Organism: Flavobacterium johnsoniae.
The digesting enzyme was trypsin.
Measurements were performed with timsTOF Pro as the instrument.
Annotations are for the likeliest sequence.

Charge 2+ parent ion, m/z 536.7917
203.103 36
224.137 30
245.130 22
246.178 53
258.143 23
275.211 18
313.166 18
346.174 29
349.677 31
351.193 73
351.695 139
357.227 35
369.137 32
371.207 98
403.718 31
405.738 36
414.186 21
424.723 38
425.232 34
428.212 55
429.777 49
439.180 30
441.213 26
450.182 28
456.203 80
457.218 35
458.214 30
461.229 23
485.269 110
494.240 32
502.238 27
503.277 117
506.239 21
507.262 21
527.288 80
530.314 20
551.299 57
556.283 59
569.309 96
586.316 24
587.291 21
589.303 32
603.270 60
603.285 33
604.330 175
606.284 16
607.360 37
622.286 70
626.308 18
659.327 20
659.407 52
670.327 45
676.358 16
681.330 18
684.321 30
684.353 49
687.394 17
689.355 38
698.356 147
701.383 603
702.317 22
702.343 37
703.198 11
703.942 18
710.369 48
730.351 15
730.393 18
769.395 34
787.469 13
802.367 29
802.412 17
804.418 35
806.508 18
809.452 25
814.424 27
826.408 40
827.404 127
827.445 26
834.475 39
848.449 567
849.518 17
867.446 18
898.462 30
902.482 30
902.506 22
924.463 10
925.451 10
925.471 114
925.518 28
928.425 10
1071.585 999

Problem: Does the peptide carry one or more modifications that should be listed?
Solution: Yes. The peptide carries the following: cyclisation to pyroglutamate on the N-terminus.

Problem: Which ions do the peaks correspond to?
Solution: y2 +VK (246.178), y4 +EQ (503.277), y5 +T (604.330), y6 +P (701.383), y6 2+ (351.193), y7 +F (848.449), y7 2+ (424.723), b7 (827.404), y4-H2O (485.269), y5-H2O (586.316), y6-NH3 (684.353), b6-H2O (681.330), internal FPT (346.174)

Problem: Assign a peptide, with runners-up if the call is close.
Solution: (-17.03)-QIFPTEQVK, probability 0.90

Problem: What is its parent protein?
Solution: Cyclohex-1-ene-1-carbonyl-CoA dehydrogenase (SAMN05444388_103441, A0A1M5LF86), residues 35 to 43 (not unique: other genes encoding it, 1).